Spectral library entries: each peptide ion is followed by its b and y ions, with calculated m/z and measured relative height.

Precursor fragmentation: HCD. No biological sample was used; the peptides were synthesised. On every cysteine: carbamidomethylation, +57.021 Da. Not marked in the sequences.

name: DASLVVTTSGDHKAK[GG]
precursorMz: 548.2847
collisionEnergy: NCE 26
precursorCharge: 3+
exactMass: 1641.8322
peaks:
  628.833: 100  # y11(2+)
  579.299: 79  # y10(2+)
  728.891: 75  # y13(2+)
  685.375: 38  # y12(2+)
  529.765: 29  # y9(2+)
  187.071: 25  # b2
  274.103: 21  # b3
  387.187: 15  # b4
  486.256: 9  # b5
  769.395: 6  # y6
  957.475: 6  # y8
  261.156: 5  # y1
  479.241: 5  # y8(2+)
  686.372: 5  # b7
  856.427: 5  # y7
  1058.522: 5  # y9

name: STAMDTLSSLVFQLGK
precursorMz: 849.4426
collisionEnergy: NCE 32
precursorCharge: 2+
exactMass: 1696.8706
peaks:
  978.562: 100  # y9
  592.345: 87  # y5
  204.134: 52  # y2
  147.113: 49  # y1
  317.218: 44  # y3
  260.124: 42  # b3
  891.530: 39  # y8
  1307.721: 39  # y12
  445.277: 35  # y4
  691.414: 31  # y6
  1091.646: 31  # y10
  1192.694: 31  # y11
  1438.761: 25  # y13
  189.087: 18  # b2
  804.498: 14  # y7
  607.239: 11  # b6
  1509.798: 11  # y14
  506.192: 10  # b5

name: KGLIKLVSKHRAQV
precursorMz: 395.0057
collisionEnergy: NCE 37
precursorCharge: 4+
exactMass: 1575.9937
peaks:
  610.342: 100  # y5
  825.469: 61  # y7
  413.238: 48  # y7(2+)
  473.283: 39  # y4
  299.208: 32  # b3
  412.292: 26  # b4
  462.772: 26  # y8(2+)
  305.675: 23  # y5(2+)
  738.437: 16  # y6
  924.537: 16  # y8
  118.086: 13  # y1
  519.314: 13  # y9(2+)
  369.722: 10  # y6(2+)
  583.362: 10  # y10(2+)
  186.124: 6  # b2
  540.387: 6  # b5
  1037.621: 6  # y9

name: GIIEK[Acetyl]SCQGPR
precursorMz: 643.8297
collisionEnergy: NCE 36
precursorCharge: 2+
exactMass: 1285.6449
peaks:
  704.314: 100  # y6
  1003.463: 91  # y8
  874.420: 77  # y7
  1116.547: 33  # y9
  329.193: 27  # y3
  617.282: 26  # y5
  171.113: 23  # b2
  284.197: 13  # b3
  272.172: 11  # y2
  457.252: 11  # y4
  413.239: 9  # b4
  175.119: 7  # y1
  437.714: 6  # y7(2+)

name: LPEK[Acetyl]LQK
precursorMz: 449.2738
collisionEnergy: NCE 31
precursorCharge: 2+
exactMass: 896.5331
peaks:
  392.732: 100  # y6(2+)
  784.456: 32  # y6
  687.404: 20  # y5
  510.292: 13  # b4
  558.361: 11  # y4
  147.113: 7  # y1
  388.255: 5  # y3
  275.171: 3  # y2
  211.144: 2  # b2
  623.376: 2  # b5

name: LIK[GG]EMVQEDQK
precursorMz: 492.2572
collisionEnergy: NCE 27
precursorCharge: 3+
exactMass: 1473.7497
peaks:
  647.299: 100  # y5
  624.798: 85  # y9(2+)
  519.241: 69  # y4
  729.396: 64  # b5
  227.175: 50  # b2
  147.113: 36  # y1
  828.465: 29  # b6
  746.368: 28  # y6
  275.171: 24  # y2
  877.408: 24  # y7
  598.356: 18  # b4
  324.153: 15  # y5(2+)
  390.198: 15  # y3
  1006.451: 15  # y8
  469.313: 13  # b3

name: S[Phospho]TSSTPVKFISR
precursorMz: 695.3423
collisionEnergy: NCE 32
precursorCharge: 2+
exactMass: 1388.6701
peaks:
  846.520: 100  # y7
  423.763: 19  # y7(2+)
  1034.599: 18  # y9
  522.303: 16  # y4
  650.398: 15  # y5
  947.567: 14  # y8
  561.319: 12  # y10(2+)
  611.843: 9  # y11(2+)
  474.287: 8  # y8(2+)
  1121.631: 7  # y10
  375.235: 6  # y3
  175.119: 5  # y1
  269.053: 5  # b2
  517.803: 5  # y9(2+)
  749.467: 5  # y6
  262.151: 4  # y2
  356.085: 3  # b3

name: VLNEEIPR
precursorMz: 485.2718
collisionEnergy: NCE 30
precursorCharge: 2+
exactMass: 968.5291
peaks:
  757.384: 100  # y6
  643.341: 21  # y5
  514.298: 19  # y4
  213.160: 18  # b2
  272.172: 16  # y2
  870.468: 16  # y7
  385.256: 11  # y3
  327.203: 3  # b3
  175.119: 2  # y1
  379.196: 2  # y6(2+)
  435.738: 2  # y7(2+)